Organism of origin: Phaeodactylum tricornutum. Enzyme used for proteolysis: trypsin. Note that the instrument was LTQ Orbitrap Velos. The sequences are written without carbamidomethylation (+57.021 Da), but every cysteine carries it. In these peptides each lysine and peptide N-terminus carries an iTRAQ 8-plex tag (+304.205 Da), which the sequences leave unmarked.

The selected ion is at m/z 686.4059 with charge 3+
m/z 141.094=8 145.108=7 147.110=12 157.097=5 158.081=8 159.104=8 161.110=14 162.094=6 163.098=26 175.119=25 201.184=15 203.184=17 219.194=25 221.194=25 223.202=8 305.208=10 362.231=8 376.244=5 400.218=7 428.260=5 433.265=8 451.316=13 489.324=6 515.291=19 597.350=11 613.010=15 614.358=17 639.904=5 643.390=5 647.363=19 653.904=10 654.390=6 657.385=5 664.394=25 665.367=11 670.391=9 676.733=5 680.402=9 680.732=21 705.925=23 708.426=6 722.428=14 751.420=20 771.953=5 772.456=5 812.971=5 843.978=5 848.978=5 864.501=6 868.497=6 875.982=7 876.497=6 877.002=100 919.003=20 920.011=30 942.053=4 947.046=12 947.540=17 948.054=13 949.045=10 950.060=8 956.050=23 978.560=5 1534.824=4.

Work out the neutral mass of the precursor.
2056.196 Da = 3 × (m/z − 1.00728).

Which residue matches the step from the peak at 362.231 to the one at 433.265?
Difference 71.034, in line with alanine (A) (residue mass 71.037).

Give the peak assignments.
  175.119 y1
  362.231 b1
  428.260 y4
  433.265 b2
  515.291 y5
  597.350 b6(2+)
  614.358 y6
  647.363 b4
  653.904 b7(2+)
  680.402 p-H2O(3+)
  680.732 p-NH3(3+)
  705.925 y10(2+)
  722.428 b8(2+)
  751.420 y7
  771.953 b9(2+)
  772.456 b9(2+) isotope
  812.971 y12(2+)
  843.978 b11(2+)
  864.501 y8
  942.053 b13(2+)
  978.560 y9

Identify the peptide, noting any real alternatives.
GAVDKNLHVSGPVR
Est. probability: 99%

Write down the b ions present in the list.
b1, b2, b4, b6, b7, b8, b9, b11 and b13.

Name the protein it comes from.
Small ribosomal subunit protein uS10 domain-containing protein (PTTT1_LOCUS33164, A0A8J9X5R5), residues 44 to 57.

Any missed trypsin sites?
The peptide has 1, after K5.

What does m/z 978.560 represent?
The annotation at m/z 978.560 is y9, which stands for the last 9 residues (NLHVSGPVR), charge 1+.